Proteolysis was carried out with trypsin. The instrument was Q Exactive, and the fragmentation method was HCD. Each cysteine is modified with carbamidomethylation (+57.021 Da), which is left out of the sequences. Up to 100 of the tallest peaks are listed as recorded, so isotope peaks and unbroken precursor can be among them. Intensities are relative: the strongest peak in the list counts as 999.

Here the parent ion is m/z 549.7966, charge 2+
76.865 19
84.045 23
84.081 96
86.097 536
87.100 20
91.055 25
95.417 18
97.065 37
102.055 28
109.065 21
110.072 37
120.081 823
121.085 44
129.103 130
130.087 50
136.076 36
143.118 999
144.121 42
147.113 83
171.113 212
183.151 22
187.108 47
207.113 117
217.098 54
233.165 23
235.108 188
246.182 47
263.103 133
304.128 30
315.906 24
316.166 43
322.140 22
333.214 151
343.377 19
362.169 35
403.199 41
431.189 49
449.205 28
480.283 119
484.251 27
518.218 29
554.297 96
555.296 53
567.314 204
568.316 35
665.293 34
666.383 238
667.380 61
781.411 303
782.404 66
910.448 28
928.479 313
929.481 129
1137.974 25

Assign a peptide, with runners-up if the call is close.
GIFDVSFSVK [very high, 99%]

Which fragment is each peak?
[(147.113, "y1"), (246.182, "y2"), (333.214, "y3"), (480.283, "y4"), (567.314, "y5"), (666.383, "y6"), (781.411, "y7"), (928.479, "y8"), (171.113, "b2"), (129.103, "y1-H2O"), (130.087, "y1-NH3"), (143.118, "a2"), (187.108, "VS internal"), (207.113, "SF-CO internal"), (217.098, "SF-H2O internal"), (235.108, "SF internal"), (263.103, "FD internal"), (304.128, "SFS-H2O internal"), (322.140, "SFS internal"), (362.169, "FDV internal"), (449.205, "FDVS internal"), (84.081, "immonium K-NH3"), (86.097, "immonium L/I"), (120.081, "immonium F"), (87.100, "immonium L/I 13C"), (121.085, "immonium F 13C"), (144.121, "a2 13C"), (568.316, "y5 13C"), (929.481, "y8 13C")]

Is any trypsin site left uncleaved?
No, none.

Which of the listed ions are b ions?
b2.